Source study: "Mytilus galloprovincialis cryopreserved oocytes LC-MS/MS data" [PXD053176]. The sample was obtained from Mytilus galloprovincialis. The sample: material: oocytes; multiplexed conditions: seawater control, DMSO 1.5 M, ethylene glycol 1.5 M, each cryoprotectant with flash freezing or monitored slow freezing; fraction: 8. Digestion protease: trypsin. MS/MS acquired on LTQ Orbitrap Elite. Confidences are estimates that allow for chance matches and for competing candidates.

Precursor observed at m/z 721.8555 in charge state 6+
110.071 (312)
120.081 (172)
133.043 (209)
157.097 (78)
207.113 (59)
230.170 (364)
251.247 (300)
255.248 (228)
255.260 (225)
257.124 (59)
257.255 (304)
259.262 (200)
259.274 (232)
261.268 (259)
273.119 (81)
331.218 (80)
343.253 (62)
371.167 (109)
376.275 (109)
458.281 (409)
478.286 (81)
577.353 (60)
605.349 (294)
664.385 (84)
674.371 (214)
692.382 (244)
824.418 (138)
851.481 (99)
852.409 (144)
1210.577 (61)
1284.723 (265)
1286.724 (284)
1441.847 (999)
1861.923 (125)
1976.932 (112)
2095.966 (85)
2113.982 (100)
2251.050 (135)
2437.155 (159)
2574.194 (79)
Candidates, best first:
- (tmt)-IDFSC(cam)PSGQAISFIHSVHHDYYEDRK(tmt)WSLGC(cam)R, probability 0.90
Modifications: a TMT 6/10/11-plex tag on the N-terminus, carbamidomethylation on C5, a TMT 6/10/11-plex tag on K26 and carbamidomethylation on C31; Elemental formula: C187[13C]8H287N51[15N]2O55S2; Calculated monoisotopic mass: 4325.0941 Da; Share of listed intensity explained: 49%; Bond coverage: 11 of 31; Source protein: Dermatopontin (MGAL_10B003483, A0A8B6EBN9); Observed mass: 4325.089 Da; Residues whose order the peaks leave open: P6-I14, S16-V17, Y21-R32
Fragment assignments:
110.071 (312) imm. H
120.081 (172) imm. F
133.043 (209) imm. C(cam)
157.097 (78) ?
207.113 (59) ?
230.170 (364) whole tag
251.247 (300) ?
255.248 (228) ?
255.260 (225) ?
257.124 (59) GQA internal
257.255 (304) ?
259.262 (200) ?
259.274 (232) ?
261.268 (259) ?
273.119 (81) SGQ internal
331.218 (80) ?
343.253 (62) b1
371.167 (109) ?
376.275 (109) ?
458.281 (409) b2
478.286 (81) ?
577.353 (60) a3
605.349 (294) b3
664.385 (84) a4
674.371 (214) b4-H2O
692.382 (244) b4
824.418 (138) a5
851.481 (99) ?
852.409 (144) b5
1210.577 (61) y17-NH3++
1284.723 (265) ?
1286.724 (284) ?
1441.847 (999) ?
1861.923 (125) y12
1976.932 (112) y13
2095.966 (85) y14-H2O
2113.982 (100) y14
2251.050 (135) y15
2437.155 (159) y17
2574.194 (79) y18